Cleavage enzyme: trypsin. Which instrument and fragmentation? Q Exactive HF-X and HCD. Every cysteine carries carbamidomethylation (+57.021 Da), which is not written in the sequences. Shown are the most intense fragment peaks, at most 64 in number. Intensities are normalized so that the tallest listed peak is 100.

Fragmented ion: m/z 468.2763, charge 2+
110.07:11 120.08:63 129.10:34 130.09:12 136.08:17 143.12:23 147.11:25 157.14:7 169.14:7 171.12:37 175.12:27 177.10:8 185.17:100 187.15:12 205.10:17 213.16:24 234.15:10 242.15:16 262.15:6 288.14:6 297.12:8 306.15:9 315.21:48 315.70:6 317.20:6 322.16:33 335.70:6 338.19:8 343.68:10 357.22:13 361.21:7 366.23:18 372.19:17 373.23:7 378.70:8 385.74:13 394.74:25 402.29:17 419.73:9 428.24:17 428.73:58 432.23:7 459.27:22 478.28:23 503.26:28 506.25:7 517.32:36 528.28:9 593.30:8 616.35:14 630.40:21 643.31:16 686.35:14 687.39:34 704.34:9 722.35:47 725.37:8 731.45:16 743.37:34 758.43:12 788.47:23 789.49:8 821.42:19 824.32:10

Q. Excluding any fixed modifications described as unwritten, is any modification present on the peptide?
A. No, none to report.

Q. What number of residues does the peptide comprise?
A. The peptide is 8 residues long.

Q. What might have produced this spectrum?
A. FGTIDKVR (prob. 99%)

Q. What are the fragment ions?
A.
mz,ion
175.12,y1 +R
402.29,y3 +KV
517.32,y4 +D
630.40,y5 +I
315.70,y5^2+
731.45,y6 +T
366.23,y6^2+
788.47,y7 +G
394.74,y7^2+
205.10,b2 +FG
306.15,b3 +T
357.22,y6-H2O^2+
385.74,y7-H2O^2+
288.14,b3-H2O
177.10,a2
459.27,parent-H2O^2+
120.08,imm F
Likely interfering peptide: LVEDYPAK (2+), giving y1 147.11, b2 213.16, y3 315.21, y4 478.28, y5 593.30, y6 722.35, y7 821.42